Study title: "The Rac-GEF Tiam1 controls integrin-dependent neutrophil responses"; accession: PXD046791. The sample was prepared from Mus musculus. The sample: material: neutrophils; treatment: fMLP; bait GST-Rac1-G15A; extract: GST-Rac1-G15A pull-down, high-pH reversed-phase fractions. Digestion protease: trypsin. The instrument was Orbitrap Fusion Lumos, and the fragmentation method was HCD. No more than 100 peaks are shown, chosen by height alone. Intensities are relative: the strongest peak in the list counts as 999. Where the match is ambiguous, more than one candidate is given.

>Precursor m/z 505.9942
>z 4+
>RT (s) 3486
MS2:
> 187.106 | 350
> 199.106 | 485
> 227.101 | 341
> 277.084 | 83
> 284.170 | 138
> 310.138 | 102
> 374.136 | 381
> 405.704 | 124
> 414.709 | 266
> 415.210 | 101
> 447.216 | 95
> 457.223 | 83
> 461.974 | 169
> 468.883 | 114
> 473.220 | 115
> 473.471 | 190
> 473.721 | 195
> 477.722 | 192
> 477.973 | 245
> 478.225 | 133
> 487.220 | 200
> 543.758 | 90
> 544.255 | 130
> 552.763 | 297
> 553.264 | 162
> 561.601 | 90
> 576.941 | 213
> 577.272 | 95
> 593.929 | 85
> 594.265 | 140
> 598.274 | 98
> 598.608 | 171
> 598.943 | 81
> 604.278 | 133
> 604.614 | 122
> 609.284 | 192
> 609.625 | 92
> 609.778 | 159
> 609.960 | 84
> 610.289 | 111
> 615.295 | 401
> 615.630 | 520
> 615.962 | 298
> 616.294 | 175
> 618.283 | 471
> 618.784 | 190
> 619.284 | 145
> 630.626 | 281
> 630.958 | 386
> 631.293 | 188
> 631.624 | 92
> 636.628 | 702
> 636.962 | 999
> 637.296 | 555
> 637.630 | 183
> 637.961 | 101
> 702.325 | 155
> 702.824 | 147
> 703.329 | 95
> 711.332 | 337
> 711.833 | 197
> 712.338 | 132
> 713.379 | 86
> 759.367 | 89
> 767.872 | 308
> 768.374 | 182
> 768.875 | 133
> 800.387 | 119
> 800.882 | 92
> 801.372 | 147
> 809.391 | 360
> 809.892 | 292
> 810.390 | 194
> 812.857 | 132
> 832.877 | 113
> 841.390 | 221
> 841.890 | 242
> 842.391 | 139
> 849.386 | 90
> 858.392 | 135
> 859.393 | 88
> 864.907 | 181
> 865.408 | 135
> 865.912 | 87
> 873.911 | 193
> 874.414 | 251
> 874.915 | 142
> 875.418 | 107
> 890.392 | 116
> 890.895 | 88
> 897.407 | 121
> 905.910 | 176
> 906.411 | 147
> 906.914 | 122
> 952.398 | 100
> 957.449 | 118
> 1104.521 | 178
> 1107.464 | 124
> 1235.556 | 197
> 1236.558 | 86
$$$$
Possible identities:
  LPEM[+15.9949]LK[+58.0055]MFEDRLC[+57.0215]HK 0.75
Measured neutral mass: 2019.948 Da
Identified fragments: y_2 284.170; y_5 713.379; y_6²⁺ 414.709; y_7 957.449; y_8 1104.521; y_8²⁺ 552.763; y_9 1235.556; y_9²⁺ 618.283; y_10²⁺ 711.332; y_11²⁺ 767.872; y_12²⁺ 841.390; y_13²⁺ 905.910; y_13³⁺ 604.278; y_14³⁺ 636.628; y_14⁴⁺ 477.722; b_4 487.220; y_6-H2O²⁺ 405.704; y_8-H2O²⁺ 543.758; y_8-NH3²⁺ 544.255; y_9-H2O²⁺ 609.284; y_10-H2O²⁺ 702.325; y_11-NH3²⁺ 759.367; y_12-CH4SO²⁺ 809.391; y_12-NH3²⁺ 832.877; y_13-CH4SO²⁺ 873.911; y_13-NH3²⁺ 897.407; internal PEM[+15.9949] 374.136; y_6²⁺ 13C 415.210; y_14⁴⁺ 13C 477.973; y_14⁴⁺ 13C2 478.225; y_8²⁺ 13C 553.264; y_13³⁺ 13C 604.614; y_9²⁺ 13C 618.784; y_9²⁺ 13C2 619.284; y_14³⁺ 13C 636.962; y_14³⁺ 13C2 637.296; y_14³⁺ 13C3 637.630; y_10-H2O²⁺ 13C 702.824; y_10-H2O²⁺ 13C2 703.329; y_10²⁺ 13C 711.833; y_10²⁺ 13C2 712.338; y_11²⁺ 13C 768.374; y_11²⁺ 13C2 768.875; y_12-CH4SO²⁺ 13C 809.892; y_12-CH4SO²⁺ 13C2 810.390; y_12²⁺ 13C 841.890; y_12²⁺ 13C2 842.391; y_13-CH4SO²⁺ 13C 874.414; y_13-CH4SO²⁺ 13C2 874.915; y_13-CH4SO²⁺ 13C3 875.418; y_13²⁺ 13C 906.411; y_13²⁺ 13C2 906.914; y_9 13C 1236.558